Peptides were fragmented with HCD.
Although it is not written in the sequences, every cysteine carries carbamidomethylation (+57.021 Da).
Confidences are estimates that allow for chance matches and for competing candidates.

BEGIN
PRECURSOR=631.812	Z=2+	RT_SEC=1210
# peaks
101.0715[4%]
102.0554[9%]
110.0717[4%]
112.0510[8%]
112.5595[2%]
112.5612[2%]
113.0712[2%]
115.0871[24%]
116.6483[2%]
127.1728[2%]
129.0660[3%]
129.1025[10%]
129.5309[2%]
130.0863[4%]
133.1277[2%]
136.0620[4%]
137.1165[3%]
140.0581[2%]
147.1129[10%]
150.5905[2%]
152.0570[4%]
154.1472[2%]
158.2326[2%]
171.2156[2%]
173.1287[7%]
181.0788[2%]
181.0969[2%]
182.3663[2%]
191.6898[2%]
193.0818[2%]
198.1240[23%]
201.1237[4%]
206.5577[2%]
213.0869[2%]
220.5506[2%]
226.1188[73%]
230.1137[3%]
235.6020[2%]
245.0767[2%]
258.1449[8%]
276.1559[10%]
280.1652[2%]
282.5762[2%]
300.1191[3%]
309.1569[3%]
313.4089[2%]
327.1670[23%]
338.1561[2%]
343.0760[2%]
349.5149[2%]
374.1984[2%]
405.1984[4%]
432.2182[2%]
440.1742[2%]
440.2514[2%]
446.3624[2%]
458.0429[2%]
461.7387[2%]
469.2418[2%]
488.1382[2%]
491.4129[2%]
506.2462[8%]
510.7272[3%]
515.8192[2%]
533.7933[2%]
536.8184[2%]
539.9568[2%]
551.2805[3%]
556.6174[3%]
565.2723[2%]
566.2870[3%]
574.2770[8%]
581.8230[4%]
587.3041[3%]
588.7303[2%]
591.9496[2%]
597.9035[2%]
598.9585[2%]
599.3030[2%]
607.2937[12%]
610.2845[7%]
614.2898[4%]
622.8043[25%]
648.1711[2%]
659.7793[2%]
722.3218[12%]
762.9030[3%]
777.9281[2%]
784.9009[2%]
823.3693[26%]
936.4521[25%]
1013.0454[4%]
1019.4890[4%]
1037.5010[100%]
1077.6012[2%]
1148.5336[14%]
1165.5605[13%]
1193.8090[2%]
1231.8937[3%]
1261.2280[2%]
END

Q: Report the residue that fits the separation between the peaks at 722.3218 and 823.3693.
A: A gap of 101.0475 fits threonine (T), residue mass 101.0477.

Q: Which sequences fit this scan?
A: PQTLTDTTEEK 0.99

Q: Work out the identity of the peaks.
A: y1+ = 147.1129, y2+ = 276.1559, y3+ = 405.1984, y4+ = 506.2462, y5+ = 607.2937, y6+ = 722.3218, y7+ = 823.3693, y8+ = 936.4521, y9+ = 1037.5010, y10+ = 1165.5605, b2+ = 226.1188, b3+ = 327.1670, b4+ = 440.2514, y1-H2O+ = 129.1025, y1-NH3+ = 130.0863, y2-H2O+ = 258.1449, y9-H2O+ = 1019.4890, y10-NH3+ = 1148.5336, y10-H2O++ = 574.2770, b3-H2O+ = 309.1569, a2+ = 198.1240, prec-H2O++ = 622.8043, int. QT = 230.1137, imm. Q = 101.0715, imm. E = 102.0554

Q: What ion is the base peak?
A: The signal at m/z 1037.5010 is annotated y9+: the last 9 residues (TLTDTTEEK), charge 1+.

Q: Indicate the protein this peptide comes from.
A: Rab effector MyRIP (MYRIP, Q8NFW9), residues 572 to 582.